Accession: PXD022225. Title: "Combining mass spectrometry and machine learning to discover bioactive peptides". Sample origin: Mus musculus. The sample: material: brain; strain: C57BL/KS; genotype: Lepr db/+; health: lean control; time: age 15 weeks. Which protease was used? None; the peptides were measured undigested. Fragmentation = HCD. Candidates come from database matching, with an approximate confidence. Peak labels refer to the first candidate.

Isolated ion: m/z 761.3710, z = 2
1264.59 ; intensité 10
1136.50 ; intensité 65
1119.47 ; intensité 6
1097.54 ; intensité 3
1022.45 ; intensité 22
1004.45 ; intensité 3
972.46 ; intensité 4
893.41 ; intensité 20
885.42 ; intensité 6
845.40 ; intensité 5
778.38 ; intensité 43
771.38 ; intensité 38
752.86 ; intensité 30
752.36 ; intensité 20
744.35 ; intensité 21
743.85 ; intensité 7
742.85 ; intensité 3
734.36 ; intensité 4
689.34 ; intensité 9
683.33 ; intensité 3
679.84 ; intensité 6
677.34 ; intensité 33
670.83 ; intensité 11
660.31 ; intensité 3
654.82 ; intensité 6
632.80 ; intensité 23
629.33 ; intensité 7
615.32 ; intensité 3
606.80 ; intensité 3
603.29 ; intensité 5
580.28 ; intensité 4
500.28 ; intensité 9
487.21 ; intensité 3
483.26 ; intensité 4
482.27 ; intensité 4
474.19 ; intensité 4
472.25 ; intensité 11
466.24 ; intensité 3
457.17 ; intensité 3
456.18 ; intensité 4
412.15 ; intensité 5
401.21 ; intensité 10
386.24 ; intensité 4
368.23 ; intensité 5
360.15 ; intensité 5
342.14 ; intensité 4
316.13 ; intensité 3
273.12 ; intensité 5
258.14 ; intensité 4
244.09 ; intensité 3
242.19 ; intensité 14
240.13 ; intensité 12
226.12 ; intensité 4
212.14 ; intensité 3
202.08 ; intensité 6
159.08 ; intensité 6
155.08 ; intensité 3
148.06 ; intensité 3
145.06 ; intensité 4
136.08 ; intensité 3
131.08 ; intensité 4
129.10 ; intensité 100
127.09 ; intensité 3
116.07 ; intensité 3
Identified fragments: 466.24 -> y3 +RQY; 580.28 -> y4 +N; 677.34 -> y5 +P; 778.38 -> y6 +T; 893.41 -> y7 +D; 1022.45 -> y8 +E; 1136.50 -> y9 +N; 1264.59 -> y10 +K; 632.80 -> y10^2; 689.34 -> y11^2 +L; 145.06 -> b2 +GS; 258.14 -> b3 +L; 386.24 -> b4 +K; 500.28 -> b5 +N; 629.33 -> b6 +E; 744.35 -> b7 +D; 845.40 -> b8 +T; 606.80 -> b11^2 +PNR; 670.83 -> b12^2 +Q; 660.31 -> y5-NH3; 1004.45 -> y8-H2O; 1119.47 -> y9-NH3; 240.13 -> b3-H2O; 368.23 -> b4-H2O; 482.27 -> b5-H2O; 483.26 -> b5-NH3; 752.36 -> precursor-H2O^2; 752.86 -> precursor-NH3^2; 242.19 -> internal LK; 244.09 -> internal NE; 487.21 -> internal KNED; 136.08 -> immonium Y
Peptide: GSLKNEDTPNRQY (0.99)
Modified residues: none; Calculated monoisotopic mass: 1520.7219 Da; Bond coverage: 11 of 12; Organism: Mus musculus; Order not fixed by the main ion series: G1-S2